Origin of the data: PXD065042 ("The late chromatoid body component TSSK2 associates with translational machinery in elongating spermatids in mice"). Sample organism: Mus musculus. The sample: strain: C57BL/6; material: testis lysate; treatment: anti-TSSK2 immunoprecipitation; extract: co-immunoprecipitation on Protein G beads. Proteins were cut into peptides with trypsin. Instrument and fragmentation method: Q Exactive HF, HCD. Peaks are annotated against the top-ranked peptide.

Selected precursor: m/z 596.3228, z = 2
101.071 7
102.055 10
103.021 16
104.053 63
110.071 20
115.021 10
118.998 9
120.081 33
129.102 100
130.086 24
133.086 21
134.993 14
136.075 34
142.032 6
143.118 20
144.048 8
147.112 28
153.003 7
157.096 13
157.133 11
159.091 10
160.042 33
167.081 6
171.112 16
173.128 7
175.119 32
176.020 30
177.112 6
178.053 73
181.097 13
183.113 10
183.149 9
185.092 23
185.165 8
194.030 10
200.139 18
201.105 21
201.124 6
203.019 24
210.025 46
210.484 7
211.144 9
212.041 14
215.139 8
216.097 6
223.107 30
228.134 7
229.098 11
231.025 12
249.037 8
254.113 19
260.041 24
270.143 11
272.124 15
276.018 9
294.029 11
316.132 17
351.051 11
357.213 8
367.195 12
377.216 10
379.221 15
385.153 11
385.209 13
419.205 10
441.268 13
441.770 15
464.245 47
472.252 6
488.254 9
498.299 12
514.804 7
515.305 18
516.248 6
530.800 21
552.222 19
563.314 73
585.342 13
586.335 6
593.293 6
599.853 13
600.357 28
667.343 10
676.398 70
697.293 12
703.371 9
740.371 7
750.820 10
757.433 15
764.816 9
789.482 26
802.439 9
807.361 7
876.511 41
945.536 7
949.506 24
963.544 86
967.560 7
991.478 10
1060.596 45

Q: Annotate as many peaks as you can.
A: 175.119: y1, 377.216: y3, 464.245: y4, 563.314: y5, 676.398: y6, 789.482: y7, 876.511: y8, 963.544: y9, 1060.596: y10, 530.800: y10(2+), 229.098: b2, 316.132: b3, 516.248: b5, 945.536: y9-H2O, 385.153: b4-H2O, 201.105: a2, 488.254: a5, 254.113: int PSS-H2O, 272.124: int PSS, 385.209: int PSSL, 104.053: immonium M

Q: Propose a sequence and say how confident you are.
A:
* MPSSLLVSTTR - 99%

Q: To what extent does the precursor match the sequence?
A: Against the calculated m/z of 596.3237, the error is -1.6 ppm.

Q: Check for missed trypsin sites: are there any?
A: Missed cleavages: none.